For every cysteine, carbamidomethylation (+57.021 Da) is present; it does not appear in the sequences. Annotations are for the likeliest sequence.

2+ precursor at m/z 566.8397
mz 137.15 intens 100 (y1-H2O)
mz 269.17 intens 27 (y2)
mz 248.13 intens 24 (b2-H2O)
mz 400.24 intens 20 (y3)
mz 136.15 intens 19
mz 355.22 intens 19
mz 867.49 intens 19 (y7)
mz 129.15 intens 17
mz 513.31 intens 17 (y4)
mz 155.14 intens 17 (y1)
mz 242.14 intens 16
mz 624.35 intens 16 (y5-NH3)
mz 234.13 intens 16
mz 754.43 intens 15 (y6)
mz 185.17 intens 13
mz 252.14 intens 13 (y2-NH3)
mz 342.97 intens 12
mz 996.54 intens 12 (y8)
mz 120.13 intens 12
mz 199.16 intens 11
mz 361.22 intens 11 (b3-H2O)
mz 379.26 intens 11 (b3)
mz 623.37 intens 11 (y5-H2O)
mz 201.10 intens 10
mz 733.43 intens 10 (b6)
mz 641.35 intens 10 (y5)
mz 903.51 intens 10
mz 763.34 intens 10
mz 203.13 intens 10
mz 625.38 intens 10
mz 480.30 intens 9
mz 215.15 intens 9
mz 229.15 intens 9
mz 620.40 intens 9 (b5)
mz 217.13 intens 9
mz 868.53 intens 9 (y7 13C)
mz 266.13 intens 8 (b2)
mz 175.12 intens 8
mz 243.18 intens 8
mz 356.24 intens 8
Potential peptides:
1. K[+8.0142]EILQIMNK[+8.0142], firm, 99%
Modified residues: a heavy SILAC label on K1 and a heavy SILAC label on K9 | Molecular formula: C37[13C]12H89N9[15N]4O14S | Calculated monoisotopic mass: 1131.6657 Da | Cleavages seen: 8 of 8 | From protein: Polyribonucleotide nucleotidyltransferase 1, mitochondrial (PNPT1, Q8TCS8) | Taxon: Homo sapiens | Neutral mass: 1131.665 Da | Order taken from the database: none

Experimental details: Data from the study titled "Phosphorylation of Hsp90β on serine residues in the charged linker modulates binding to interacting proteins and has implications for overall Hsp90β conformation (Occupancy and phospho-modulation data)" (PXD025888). Derived from Homo sapiens. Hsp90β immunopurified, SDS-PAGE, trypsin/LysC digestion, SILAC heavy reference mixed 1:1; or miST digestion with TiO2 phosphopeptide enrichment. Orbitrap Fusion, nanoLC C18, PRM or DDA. Acquired on Orbitrap Fusion. MS2 resolution: low (0.5 m/z tolerance).